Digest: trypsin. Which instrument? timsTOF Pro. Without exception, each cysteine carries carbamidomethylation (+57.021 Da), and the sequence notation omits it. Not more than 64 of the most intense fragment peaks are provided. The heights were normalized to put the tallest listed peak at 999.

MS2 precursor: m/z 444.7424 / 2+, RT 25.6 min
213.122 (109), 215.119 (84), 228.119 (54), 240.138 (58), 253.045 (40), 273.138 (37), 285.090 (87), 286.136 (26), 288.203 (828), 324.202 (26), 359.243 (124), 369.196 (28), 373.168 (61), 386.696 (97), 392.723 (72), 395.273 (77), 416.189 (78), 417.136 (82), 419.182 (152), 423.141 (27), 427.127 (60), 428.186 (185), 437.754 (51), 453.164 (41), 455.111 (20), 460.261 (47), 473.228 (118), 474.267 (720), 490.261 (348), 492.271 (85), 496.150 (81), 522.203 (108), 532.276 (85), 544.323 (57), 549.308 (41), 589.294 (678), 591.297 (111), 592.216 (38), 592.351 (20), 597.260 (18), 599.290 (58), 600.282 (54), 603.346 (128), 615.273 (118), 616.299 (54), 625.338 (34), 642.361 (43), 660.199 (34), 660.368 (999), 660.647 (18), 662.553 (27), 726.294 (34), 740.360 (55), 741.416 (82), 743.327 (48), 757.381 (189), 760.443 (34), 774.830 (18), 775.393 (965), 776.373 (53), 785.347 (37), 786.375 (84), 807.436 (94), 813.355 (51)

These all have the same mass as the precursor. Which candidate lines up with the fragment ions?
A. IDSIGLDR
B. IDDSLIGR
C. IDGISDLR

C. b and y ions matched: 3 for A, 2 for B and 6 for C.

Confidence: near certain, 99%
Assignments: y2 (288.203), y4 (490.261), y5 (603.346), y6 (660.368), y7 (775.393), b3 (286.136), y6-18 (642.361), y7-18 (757.381), internal DGIS (373.168)